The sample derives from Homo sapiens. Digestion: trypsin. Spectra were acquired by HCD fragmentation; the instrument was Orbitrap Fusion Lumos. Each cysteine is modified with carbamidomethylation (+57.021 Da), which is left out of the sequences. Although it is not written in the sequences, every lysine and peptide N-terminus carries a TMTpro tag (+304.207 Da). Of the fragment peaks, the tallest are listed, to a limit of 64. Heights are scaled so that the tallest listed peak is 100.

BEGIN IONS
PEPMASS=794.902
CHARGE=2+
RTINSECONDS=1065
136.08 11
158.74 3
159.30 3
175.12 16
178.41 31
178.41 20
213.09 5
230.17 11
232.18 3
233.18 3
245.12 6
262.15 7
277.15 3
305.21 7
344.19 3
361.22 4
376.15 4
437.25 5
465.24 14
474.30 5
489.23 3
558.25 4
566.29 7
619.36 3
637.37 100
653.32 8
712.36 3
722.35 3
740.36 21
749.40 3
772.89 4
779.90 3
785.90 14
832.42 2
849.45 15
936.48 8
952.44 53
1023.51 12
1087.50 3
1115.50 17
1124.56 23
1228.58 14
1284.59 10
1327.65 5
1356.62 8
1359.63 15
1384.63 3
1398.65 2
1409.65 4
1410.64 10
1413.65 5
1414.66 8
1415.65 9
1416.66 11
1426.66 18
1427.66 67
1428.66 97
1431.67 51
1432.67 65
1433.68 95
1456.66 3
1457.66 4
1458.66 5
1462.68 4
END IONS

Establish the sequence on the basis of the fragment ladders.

The 2+ precursor at m/z 794.902 corresponds to a neutral mass of 1587.789 Da.

y ladder, read from the C-terminal end, beginning with water plus a proton (19.018):
y1 175.12: +156.10 = R
y2 262.15: +87.03 = S
y3 361.22: +99.07 = V
y4 474.30: +113.08 = L/I
y5 637.37: +163.07 = Y
y7 849.45: +212.08 = possibly D + P
y8 936.48: +87.03 = S
y9 1023.51: +87.03 = S
y10 1124.56: +101.05 = T
Delta (MH+ - last y): 464.24 = C(+57.02) with the terminal +304.21

From the N-terminus, the b series, with one proton (1.007) as its origin:
b1 465.24: +464.23 = C(+57.02) with the terminal +304.21
b2 566.29: +101.05 = T
b3 653.32: +87.03 = S
b4 740.36: +87.04 = S
b6 952.44: +212.08 = possibly D + P
b7 1115.50: +163.06 = Y
b8 1228.58: +113.08 = L/I
b9 1327.65: +99.07 = V
Mass difference, last b ion to MH+ minus H2O: 243.14 = possibly R + S

These singly charged ions give only part of the sequence: CTSS(212.08 Da)YLVSR. L stands for leucine or isoleucine, which have the same mass.

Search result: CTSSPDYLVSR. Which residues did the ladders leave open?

PD accounts for the 212.08 gap (calc. 212.080).
Total: 1587.789 Da calculated, 1587.789 Da from the precursor.

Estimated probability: 99%
Explained peaks:
175.12: y1
262.15: y2
361.22: y3
474.30: y4
637.37: y5
849.45: y7
936.48: y8
1023.51: y9
1124.56: y10
465.24: b1
566.29: b2
653.32: b3
740.36: b4
952.44: b6
1115.50: b7
1228.58: b8
1327.65: b9
245.12: y2-NH3
344.19: y3-NH3
619.36: y5-H2O
832.42: y7-NH3
722.35: b4-H2O
437.25: a1
712.36: a4
1087.50: a7
785.90: p-H2O^2
376.15: internal-PDY
489.23: internal-PDYL
136.08: imm(Y)
305.21: intact tag